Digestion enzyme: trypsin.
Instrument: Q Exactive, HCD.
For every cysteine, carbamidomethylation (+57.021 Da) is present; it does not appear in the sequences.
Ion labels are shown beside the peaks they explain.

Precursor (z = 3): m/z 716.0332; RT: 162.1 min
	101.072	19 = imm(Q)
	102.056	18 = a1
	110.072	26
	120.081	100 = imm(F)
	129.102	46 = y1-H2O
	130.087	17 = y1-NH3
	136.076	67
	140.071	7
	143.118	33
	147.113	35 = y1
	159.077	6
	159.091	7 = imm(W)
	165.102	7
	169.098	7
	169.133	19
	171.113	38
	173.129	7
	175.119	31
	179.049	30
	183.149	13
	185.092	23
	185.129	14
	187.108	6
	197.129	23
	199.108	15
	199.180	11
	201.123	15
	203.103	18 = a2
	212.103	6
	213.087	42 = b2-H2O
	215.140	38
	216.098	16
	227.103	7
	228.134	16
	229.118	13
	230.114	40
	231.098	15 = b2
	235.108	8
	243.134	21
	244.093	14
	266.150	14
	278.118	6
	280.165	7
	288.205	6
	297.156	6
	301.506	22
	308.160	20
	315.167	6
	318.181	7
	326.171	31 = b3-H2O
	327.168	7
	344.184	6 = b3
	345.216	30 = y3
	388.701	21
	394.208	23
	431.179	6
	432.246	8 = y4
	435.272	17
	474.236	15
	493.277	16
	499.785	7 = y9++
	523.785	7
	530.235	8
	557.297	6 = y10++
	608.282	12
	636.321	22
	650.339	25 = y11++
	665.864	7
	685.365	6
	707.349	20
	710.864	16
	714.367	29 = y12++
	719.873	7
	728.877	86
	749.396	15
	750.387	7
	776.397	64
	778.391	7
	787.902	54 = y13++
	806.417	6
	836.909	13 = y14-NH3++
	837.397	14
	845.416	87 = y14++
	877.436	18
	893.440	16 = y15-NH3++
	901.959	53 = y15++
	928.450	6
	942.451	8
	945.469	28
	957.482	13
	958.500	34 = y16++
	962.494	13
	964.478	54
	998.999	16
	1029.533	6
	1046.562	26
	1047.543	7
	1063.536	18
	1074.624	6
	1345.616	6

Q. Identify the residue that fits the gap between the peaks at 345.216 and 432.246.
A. Gap 87.030: serine (S), residue mass 87.032.

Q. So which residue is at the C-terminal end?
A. Lysine, written K.

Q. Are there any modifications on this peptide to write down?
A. No modification to report.

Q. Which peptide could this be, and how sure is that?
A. ETLLDFQWDRPEIASPTK [99%]